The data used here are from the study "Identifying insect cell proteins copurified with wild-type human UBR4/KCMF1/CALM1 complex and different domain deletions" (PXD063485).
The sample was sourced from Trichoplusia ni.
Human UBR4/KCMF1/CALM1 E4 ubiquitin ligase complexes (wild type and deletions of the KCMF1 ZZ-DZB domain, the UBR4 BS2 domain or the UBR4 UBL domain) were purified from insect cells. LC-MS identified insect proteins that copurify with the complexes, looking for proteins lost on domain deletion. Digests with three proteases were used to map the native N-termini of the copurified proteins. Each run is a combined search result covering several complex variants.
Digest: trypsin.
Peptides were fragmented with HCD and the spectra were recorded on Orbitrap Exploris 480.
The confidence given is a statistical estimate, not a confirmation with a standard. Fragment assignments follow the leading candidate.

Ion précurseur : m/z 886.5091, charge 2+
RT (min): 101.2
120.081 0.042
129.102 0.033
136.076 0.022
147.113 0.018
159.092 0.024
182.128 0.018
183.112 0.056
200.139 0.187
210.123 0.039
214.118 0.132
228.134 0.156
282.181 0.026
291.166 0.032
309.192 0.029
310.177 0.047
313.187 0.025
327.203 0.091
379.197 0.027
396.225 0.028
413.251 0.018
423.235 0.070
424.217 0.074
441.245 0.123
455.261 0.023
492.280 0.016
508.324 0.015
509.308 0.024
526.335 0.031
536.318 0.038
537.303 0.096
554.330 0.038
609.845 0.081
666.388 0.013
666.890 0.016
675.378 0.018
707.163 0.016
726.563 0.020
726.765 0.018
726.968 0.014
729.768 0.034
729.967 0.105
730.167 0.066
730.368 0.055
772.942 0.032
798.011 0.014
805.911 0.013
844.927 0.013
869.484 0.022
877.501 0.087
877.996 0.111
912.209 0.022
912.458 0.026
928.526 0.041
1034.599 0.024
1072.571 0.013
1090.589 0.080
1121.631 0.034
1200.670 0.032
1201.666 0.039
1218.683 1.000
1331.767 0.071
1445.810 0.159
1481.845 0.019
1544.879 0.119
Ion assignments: [(120.081, "imm(F)"), (129.102, "y1-H2O"), (147.113, "y1"), (200.139, "a2"), (210.123, "b2-H2O"), (214.118, "int(VN)"), (228.134, "b2"), (291.166, "y3"), (309.192, "b3-H2O"), (310.177, "b3-NH3"), (313.187, "int(VVN)"), (327.203, "b3"), (413.251, "a4"), (423.235, "b4-H2O"), (424.217, "b4-NH3"), (441.245, "b4"), (526.335, "a5"), (536.318, "b5-H2O"), (537.303, "b5-NH3"), (554.330, "b5"), (609.845, "y11^2"), (666.388, "y12^2"), (666.890, "y12^2 M+1"), (675.378, "y6"), (772.942, "y14^2"), (877.501, "parent-H2O^2"), (877.996, "parent-NH3^2"), (1034.599, "y9"), (1121.631, "y10"), (1200.670, "y11-H2O"), (1201.666, "y11-NH3"), (1218.683, "y11"), (1331.767, "y12"), (1445.810, "y13"), (1481.845, "b13"), (1544.879, "y14")]
Rank 1: QVVNIPSFIVRLDSGK
Confidence: 99%
Mods: none
Chemical formula: C80H134N22O23
Calculated monoisotopic mass: 1770.9992 Da
Intensity explained: 79%
Bond coverage: 9 of 15
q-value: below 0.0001
From protein: Small ribosomal subunit protein uS4 (LOC113502023, A0A7E5WFJ6)
Neutral mass: 1771.004 Da
Order not fixed by the main ion series: Q1-V2, F8-V10, R11-D13, S14-G15